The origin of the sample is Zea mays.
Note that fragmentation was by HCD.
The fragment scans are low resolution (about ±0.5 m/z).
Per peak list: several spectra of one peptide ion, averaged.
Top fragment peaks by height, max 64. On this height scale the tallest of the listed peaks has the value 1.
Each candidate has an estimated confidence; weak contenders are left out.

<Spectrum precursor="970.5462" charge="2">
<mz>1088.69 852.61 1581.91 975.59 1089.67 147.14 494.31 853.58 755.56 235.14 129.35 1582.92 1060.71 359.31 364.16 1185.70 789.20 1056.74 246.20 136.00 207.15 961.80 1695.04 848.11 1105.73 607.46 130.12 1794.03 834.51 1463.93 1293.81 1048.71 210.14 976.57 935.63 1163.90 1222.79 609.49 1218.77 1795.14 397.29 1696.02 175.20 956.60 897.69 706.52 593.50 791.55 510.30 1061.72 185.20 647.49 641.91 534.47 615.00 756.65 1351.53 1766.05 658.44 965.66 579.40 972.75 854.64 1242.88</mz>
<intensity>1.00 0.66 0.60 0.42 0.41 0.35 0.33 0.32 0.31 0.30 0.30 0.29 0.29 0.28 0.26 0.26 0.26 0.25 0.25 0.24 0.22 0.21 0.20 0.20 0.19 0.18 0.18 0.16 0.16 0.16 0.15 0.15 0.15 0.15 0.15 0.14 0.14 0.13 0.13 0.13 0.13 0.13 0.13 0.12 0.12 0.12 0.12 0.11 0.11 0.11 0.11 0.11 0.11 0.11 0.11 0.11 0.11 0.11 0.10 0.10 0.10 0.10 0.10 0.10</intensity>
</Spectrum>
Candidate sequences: {"AYELGLATRLPPPSDLVK": "99%"}
Molecular formula: C89H146N22O26 | Matched intensity: 71% | Bonds covered: 12 of 17 | Protein's organism: Zea mays | Order not shown by the fragments: A1-Y2, G5-L6, T8-R9, P13-D15
Marked peaks: immonium Y (136.00), y1 (147.14), a2 (207.15), b2 (235.14), y2 (246.20), y3 (359.31), b3 (364.16), b11++ (593.50), b12++ (641.91), b6 or y12++ (647.49), y6 (658.44), y7 (755.56), y7 iso1 (756.65), y15++ (789.20), a8 or b15++ (791.55), y8-H2O (834.51), b16++ (848.11), y8 (852.61), y8 iso1 (853.58), b17++ (897.69), p-H2O++ (961.80), y9 (965.66), b9 (975.59), b9 iso1 (976.57), a10 (1060.71), b10 (1088.69), b10 iso1 (1089.67), b11 (1185.70), y11 (1222.79), y12 (1293.81), y14 (1463.93), b15 (1581.91), b15 iso1 (1582.92), b16 (1695.04), b16 iso1 (1696.02), a17 (1766.05), b17 (1794.03), b17 iso1 (1795.14)